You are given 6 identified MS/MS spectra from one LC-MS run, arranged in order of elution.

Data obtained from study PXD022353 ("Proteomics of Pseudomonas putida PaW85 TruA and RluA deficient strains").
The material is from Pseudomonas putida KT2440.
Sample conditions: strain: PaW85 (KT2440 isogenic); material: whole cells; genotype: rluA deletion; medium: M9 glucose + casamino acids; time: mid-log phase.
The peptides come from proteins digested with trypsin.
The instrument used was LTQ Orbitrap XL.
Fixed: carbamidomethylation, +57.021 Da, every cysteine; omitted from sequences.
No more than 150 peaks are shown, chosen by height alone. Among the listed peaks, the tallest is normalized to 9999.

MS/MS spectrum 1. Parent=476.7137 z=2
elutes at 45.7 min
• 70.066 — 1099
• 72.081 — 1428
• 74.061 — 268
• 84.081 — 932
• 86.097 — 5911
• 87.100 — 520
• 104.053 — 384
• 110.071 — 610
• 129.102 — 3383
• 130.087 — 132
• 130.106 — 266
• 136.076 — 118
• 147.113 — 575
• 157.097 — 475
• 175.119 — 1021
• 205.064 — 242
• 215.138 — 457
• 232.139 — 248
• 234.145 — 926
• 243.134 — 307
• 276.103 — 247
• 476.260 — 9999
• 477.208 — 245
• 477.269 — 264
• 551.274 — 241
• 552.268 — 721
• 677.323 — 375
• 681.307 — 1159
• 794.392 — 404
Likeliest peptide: M(+15.99)GAWAADSK (highly likely, 90%)
Chemical formula: C40H61N11O14S; Explained intensity: 23%
Peak labels: y(1)-H2O = 129.102 | immonium K-NH3 = 84.081 | y(2) = 234.145 | y(1) = 147.113 | immonium M = 104.053 | y(6) = 677.323 | y(1)-H2O isotope = 130.106 | b(3) = 276.103 | b(2) = 205.064 | y(1)-NH3 = 130.087

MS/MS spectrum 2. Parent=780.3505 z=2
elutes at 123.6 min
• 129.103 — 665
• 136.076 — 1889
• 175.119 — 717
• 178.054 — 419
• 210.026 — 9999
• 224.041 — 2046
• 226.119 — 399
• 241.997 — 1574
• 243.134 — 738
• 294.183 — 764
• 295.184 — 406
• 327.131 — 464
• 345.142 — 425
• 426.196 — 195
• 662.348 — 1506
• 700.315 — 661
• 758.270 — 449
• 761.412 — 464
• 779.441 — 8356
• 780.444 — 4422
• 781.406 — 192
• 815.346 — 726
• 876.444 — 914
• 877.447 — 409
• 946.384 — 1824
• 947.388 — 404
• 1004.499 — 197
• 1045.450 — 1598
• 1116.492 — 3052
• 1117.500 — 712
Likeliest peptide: AGDTVAVMDWDSHR (almost certain, 99%)
Chemical formula: C65H98N20O23S; Explained intensity: 23%
Peak labels: y(9) = 1116.492 | y(7) = 946.384 | y(8) = 1045.450 | y(6) = 815.346 | y(1) = 175.119 | y(9) isotope = 1117.500 | y(5) = 700.315 | b(4)-H2O = 327.131 | b(4) = 345.142 | y(7) isotope = 947.388 | b(5)-H2O = 426.196

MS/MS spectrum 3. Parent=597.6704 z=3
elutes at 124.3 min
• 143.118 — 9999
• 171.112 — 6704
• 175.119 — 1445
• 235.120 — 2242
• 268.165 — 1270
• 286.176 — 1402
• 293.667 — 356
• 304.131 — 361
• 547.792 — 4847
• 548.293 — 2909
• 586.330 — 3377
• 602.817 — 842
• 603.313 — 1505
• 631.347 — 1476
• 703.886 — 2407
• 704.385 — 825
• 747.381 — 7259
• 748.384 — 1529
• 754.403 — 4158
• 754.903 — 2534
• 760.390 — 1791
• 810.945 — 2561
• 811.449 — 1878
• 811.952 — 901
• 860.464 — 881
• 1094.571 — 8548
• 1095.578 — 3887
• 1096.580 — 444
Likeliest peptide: AVLTAIQPHLPESMKR (highly likely, 90%)
Chemical formula: C79H135N23O22S; Explained intensity: 91%
Peak labels: a(2) = 143.118 | y(9) = 1094.571 | y(6) = 747.381 | b(2) = 171.112 | y(9) 2+ = 547.792 | y(13) 2+ = 754.403 | y(9) isotope = 1095.578 | y(9) 2+ isotope = 548.293 | y(14) 2+ = 810.945 | y(13) 2+ isotope = 754.903 | y(12) 2+ = 703.886 | int. PH = 235.120 | y(14) 2+ isotope = 811.449 | y(6) isotope = 748.384 | y(10)-NH3 2+ = 603.313 | y(1) = 175.119 | int. LTA = 286.176 | int. LTA-H2O = 268.165 | y(14) 2+ 2nd isotope = 811.952 | y(7) = 860.464 | y(10)-H2O 2+ = 602.817 | y(12) 2+ isotope = 704.385 | y(9) 2nd isotope = 1096.580

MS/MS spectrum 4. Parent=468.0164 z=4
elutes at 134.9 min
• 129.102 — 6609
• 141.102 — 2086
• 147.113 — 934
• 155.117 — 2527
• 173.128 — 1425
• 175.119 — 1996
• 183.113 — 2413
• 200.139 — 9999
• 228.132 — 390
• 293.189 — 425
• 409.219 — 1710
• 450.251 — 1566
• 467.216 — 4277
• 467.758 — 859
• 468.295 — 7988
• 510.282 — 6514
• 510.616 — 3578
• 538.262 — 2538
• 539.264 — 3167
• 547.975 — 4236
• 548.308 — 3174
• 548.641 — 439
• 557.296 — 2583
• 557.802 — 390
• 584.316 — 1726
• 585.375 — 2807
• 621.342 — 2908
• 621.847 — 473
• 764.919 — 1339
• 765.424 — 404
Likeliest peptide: NILSTVKDVAENPKNVK (highly likely, 90%)
Chemical formula: C81H141N23O27; Explained intensity: 60%
Peak labels: a(2) = 200.139 | y(1)-H2O = 129.102 | y(14) 3+ = 510.282 | y(15) 3+ = 547.975 | y(14) 3+ isotope = 510.616 | y(15) 3+ isotope = 548.308 | y(11) 2+ = 621.342 | y(5) = 585.375 | y(10) 2+ = 557.296 | y(8) 2+ = 450.251 | y(14) 2+ = 764.919 | y(1) = 147.113 | y(11) 2+ isotope = 621.847 | y(15) 3+ 2nd isotope = 548.641 | y(5) 2+ = 293.189 | y(14) 2+ isotope = 765.424 | y(10) 2+ isotope = 557.802 | b(2) = 228.132

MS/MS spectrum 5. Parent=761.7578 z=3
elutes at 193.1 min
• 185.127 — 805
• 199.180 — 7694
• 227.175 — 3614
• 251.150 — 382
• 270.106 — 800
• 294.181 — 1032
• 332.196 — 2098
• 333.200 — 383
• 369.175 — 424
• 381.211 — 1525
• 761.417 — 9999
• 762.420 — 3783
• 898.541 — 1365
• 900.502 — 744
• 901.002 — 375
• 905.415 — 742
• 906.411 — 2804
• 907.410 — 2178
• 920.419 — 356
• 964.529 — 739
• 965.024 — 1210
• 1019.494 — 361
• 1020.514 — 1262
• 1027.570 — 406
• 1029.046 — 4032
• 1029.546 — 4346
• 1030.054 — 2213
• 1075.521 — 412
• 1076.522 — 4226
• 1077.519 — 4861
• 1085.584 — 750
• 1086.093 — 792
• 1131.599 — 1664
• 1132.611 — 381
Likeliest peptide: ILEQDLAQLKGDVVPGDVVFK (highly likely, 90%)
Chemical formula: C104H171N25O32; Explained intensity: 48%
Peak labels: a(2) = 199.180 | y(19) 2+ isotope = 1029.546 | y(19) 2+ = 1029.046 | b(2) = 227.175 | y(19) 2+ 2nd isotope = 1030.054 | y(11) = 1131.599 | y(7) 2+ = 381.211 | y(18) 2+ isotope = 965.024 | y(2) = 294.181 | int. LA = 185.127 | int. PGD = 270.106 | y(20) 2+ isotope = 1086.093 | y(20) 2+ = 1085.584 | y(17) 2+ = 900.502 | y(18) 2+ = 964.529 | int. VPGD = 369.175 | y(11) isotope = 1132.611 | y(17) 2+ isotope = 901.002

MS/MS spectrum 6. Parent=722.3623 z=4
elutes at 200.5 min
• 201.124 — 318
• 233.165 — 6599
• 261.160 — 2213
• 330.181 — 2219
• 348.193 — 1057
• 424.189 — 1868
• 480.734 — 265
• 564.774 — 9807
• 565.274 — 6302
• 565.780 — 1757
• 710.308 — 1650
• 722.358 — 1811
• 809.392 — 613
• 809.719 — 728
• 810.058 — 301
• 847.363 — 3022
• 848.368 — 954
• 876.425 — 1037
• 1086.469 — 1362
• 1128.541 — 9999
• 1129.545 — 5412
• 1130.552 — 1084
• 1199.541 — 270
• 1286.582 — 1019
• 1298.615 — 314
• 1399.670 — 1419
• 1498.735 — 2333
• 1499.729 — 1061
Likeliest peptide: LFSILDDDQRDDLLVPAIHDEAGYR (highly likely, 90%)
Chemical formula: C127H196N34O43; Explained intensity: 87%
Peak labels: y(10) = 1128.541 | y(10) 2+ = 564.774 | a(2) = 233.165 | y(10) 2+ isotope = 565.274 | y(10) isotope = 1129.545 | y(7) = 847.363 | b(3)-H2O = 330.181 | b(2) = 261.160 | y(7) 2+ = 424.189 | p 4+ = 722.358 | y(10) 2+ 2nd isotope = 565.780 | y(6) = 710.308 | y(10) 2nd isotope = 1130.552 | b(3) = 348.193 | y(7) isotope = 848.368 | y(21) 3+ isotope = 809.719 | y(21) 3+ = 809.392 | int. SI = 201.124 | y(21) 3+ 2nd isotope = 810.058 | y(8) 2+ = 480.734